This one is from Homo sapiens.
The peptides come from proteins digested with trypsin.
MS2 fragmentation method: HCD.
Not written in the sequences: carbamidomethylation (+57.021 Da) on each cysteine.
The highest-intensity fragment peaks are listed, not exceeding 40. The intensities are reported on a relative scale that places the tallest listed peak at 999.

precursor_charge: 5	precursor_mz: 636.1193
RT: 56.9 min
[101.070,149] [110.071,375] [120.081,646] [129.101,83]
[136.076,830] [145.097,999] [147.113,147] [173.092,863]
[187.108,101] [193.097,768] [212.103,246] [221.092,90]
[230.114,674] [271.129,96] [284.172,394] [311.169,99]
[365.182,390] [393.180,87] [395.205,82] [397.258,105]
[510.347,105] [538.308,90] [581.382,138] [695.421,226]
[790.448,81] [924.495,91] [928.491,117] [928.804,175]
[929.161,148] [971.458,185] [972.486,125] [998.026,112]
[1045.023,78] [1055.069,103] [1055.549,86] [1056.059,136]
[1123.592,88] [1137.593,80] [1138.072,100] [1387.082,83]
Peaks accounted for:
110.071 → imm. H
120.081 → imm. F
129.101 → y1-H2O
136.076 → imm. Y
145.097 → a2
147.113 → y1
173.092 → b2
193.097 → internal GY-CO
212.103 → b3-H2O
221.092 → internal GY
230.114 → b3
284.172 → y2
311.169 → internal PNV
365.182 → a4
393.180 → b4
397.258 → y3
510.347 → y4
581.382 → y5
695.421 → y6
971.458 → b17-H2O^2
Sequence: TAGYPNVNIHNFTTSWRDGMAFNALIHK with an M+1 precursor - 0.80; or anything else - 0.20
Precursor neutral mass: 3175.560 Da (M+1 peak)